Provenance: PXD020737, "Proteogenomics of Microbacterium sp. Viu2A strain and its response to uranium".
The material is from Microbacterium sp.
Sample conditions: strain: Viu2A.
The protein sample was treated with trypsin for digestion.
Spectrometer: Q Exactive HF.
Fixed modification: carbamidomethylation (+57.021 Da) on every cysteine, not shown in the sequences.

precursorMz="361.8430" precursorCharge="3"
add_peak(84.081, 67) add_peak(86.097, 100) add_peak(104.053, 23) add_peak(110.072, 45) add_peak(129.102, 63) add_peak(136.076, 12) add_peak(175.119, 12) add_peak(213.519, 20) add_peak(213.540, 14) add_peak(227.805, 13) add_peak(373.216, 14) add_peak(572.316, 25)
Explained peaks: {"y_1": 175.119, "y_3": 373.216, "y_5": 572.316, "imm M": 104.053, "imm H": 110.072}
Hits:
1. MGWHAQPTR | strong, 90%
Monoisotopic mass: 1082.5080 Da; Error: -0.7 ppm; Intensity explained: 29%; Backbone bonds with an ion: 3 of 8; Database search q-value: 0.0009; Residues the ladder does not order: M1-H4, A5-Q6, P7-T8